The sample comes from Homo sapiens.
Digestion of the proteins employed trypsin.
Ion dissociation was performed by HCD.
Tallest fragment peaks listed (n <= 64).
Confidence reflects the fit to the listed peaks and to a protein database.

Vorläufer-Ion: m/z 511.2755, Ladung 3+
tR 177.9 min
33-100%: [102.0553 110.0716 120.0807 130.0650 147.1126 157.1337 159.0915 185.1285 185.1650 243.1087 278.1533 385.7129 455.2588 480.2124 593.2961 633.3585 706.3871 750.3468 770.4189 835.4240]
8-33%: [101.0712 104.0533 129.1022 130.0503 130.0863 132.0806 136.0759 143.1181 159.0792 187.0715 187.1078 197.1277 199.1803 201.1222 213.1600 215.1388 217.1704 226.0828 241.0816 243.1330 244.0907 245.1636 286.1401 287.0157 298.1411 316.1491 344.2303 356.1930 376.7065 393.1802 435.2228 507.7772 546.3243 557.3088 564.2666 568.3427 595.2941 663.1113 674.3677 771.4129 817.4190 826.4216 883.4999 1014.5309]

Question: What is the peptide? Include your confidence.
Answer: VLNQLEELLSDMK
Match confidence: 99%

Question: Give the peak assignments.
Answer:
y1 147.1126
y2 278.1533
y3 393.1802
y4 480.2124
y5 593.2961
y6 706.3871
y7 835.4240
b2 213.1600
b4 455.2588
b5 568.3427
y1-H2O 129.1022
y1-NH3 130.0863
y7-H2O 817.4190
a2 185.1650
internal LSD-H2O 298.1411
internal LSD 316.1491
internal LNQ 356.1930
Imm-Q 101.0712
Imm-E 102.0553
Imm-M 104.0533

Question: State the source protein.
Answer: Chromodomain-helicase-DNA-binding protein 5 (CHD5, Q8TDI0), residues 1860 to 1872; the same sequence is also encoded elsewhere (other genes: 1).

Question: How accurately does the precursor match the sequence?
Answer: The m/z should be 511.2727 in theory, so the error is +5.4 ppm.